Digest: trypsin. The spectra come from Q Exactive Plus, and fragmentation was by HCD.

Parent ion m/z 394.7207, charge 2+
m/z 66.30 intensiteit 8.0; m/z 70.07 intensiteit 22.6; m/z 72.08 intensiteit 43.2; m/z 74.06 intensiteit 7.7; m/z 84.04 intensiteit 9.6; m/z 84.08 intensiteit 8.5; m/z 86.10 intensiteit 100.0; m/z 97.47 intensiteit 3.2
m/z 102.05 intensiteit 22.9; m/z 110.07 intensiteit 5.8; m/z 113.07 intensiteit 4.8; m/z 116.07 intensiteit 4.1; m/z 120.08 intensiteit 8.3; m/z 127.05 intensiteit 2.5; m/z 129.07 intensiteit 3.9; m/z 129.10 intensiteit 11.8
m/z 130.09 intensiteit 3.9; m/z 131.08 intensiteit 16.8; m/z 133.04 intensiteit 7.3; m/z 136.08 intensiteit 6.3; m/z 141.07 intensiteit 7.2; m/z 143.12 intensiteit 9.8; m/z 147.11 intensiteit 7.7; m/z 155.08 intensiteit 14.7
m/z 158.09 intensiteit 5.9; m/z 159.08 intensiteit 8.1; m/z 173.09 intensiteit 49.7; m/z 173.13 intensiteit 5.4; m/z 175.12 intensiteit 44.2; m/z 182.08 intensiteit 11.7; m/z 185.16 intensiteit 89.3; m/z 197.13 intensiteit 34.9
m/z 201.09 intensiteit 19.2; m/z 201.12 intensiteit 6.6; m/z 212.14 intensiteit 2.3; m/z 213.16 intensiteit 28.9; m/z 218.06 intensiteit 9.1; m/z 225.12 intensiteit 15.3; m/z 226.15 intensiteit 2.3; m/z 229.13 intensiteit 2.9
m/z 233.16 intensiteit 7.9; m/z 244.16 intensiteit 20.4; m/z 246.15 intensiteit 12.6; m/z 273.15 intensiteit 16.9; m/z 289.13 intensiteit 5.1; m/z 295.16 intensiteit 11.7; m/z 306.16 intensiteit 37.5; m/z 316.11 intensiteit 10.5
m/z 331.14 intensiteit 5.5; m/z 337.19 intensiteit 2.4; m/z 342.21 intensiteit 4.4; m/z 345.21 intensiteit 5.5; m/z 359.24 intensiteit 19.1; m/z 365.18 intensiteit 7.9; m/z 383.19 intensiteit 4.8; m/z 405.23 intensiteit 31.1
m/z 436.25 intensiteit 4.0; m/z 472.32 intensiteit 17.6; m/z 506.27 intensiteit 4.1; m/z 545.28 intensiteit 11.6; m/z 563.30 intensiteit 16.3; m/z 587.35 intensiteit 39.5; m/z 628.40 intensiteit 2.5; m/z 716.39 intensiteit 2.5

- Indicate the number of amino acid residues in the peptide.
  A total of 7 residues.

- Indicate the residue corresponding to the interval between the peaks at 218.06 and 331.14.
  A residue mass of 113.08, that of leucine or isoleucine (L/I), matches the observed gap of 113.08.

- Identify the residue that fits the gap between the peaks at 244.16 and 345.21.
  They sit 101.05 apart, and that matches threonine (T) (residue mass 101.05).

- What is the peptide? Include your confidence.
  #1 C(+57.02)GILTPK (99%)

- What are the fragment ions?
  Imm-L/I (86.10) | Imm-P (70.07) | y2 (244.16) | y1-H2O (129.10) | b2 (218.06) | Imm-K-NH3 (84.08) | Imm-T (74.06) | y1 (147.11) | a1 (133.04) | y3 (345.21) | b3 (331.14) | y1-NH3 (130.09) | y6 (628.40) | y2-H2O (226.15)

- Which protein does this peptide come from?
  Plasma membrane calcium-transporting ATPase 4 (Atp2b4, Q6Q477), residues 711 to 717.